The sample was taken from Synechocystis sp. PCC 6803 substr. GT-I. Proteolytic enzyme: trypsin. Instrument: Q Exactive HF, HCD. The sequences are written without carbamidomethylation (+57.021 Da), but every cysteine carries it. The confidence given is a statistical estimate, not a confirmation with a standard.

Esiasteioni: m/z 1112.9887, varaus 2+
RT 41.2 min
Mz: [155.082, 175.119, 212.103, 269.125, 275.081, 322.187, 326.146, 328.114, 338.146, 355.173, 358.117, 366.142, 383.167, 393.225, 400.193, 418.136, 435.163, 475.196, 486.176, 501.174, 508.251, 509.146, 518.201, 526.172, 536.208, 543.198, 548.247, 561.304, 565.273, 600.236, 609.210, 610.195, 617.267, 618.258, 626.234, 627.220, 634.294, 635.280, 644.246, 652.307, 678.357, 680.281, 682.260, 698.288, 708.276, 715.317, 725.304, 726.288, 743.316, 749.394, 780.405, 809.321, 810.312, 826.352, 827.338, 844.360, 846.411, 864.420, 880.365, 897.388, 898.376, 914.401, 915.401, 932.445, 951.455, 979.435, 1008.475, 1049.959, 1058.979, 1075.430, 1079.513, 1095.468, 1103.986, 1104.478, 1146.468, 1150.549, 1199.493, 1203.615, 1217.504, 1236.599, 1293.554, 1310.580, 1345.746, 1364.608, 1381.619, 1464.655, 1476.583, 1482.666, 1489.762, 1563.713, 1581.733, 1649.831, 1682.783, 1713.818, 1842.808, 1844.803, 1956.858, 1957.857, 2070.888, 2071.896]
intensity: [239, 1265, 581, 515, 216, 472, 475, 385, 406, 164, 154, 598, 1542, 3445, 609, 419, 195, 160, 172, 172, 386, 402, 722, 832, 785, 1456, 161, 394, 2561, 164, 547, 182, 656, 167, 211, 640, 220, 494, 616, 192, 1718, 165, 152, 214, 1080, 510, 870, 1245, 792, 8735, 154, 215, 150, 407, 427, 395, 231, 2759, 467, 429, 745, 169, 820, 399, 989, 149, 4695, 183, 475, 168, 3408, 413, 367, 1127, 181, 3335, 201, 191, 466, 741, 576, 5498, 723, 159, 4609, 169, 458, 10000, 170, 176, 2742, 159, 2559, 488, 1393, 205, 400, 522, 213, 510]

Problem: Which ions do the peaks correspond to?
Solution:
* 175.119 = y1+ +R
* 322.187 = y2+ +F
* 393.225 = y3+ +A
* 508.251 = y4+ +D
* 565.273 = y5+ +G
* 678.357 = y6+ +I
* 749.394 = y7+ +A
* 864.420 = y8+ +N(deam)
* 951.455 = y9+ +S
* 1008.475 = y10+ +G
* 1079.513 = y11+ +A
* 1150.549 = y12+ +A
* 1310.580 = y13+ +C
* 1381.619 = y14+ +A
* 1482.666 = y15+ +T
* 1581.733 = y16+ +V
* 1682.783 = y17+ +T
* 1842.808 = y18+ +C
* 1956.858 = y19+ +N
* 2070.888 = y20+ +N
* 155.082 = b2+ +GP
* 269.125 = b3+ +N
* 383.167 = b4+ +N
* 543.198 = b5+ +C
* 644.246 = b6+ +T
* 743.316 = b7+ +V
* 844.360 = b8+ +T
* 915.401 = b9+ +A
* 1075.430 = b10+ +C
* 1146.468 = b11+ +A
* 1217.504 = b12+ +A
* 1476.583 = b15+ +GSN(deam)
* 548.247 = y5-NH3+
* 846.411 = y8-H2O+
* 1293.554 = y13-NH3+
* 1464.655 = y15-H2O+
* 1563.713 = y16-H2O+
* 366.142 = b4-NH3+
* 526.172 = b5-NH3+
* 626.234 = b6-H2O+
* 627.220 = b6-NH3+
* 725.304 = b7-H2O+
* 726.288 = b7-NH3+
* 826.352 = b8-H2O+
* 827.338 = b8-NH3+
* 897.388 = b9-H2O+
* 898.376 = b9-NH3+
* 1199.493 = b12-H2O+
* 355.173 = a4+
* 715.317 = a7+
* 1103.986 = prec-H2O++
* 1104.478 = prec-NH3++
* 212.103 = internal-PN
* 275.081 = internal-NC
* 326.146 = internal-PNN
* 475.196 = internal-NCTV
* 486.176 = internal-PNNC
* 1957.857 = y19+ isotope
* 2071.896 = y20+ isotope

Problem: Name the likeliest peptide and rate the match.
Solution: GPNNCTVTACAAGSN(deam)AIGDAFR
ID confidence: 0.99

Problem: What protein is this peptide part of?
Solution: 3-oxoacyl-[acyl-carrier-protein] synthase 2 (fabF, P73283), residues 158 to 179.

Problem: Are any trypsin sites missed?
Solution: Missed cleavages: none.

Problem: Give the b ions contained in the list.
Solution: b2, b3, b4, b5, b6, b7, b8, b9, b10, b11, b12 and b15.

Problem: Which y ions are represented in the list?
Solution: y1, y2, y3, y4, y5, y6, y7, y8, y9, y10, y11, y12, y13, y14, y15, y16, y17, y18, y19 and y20.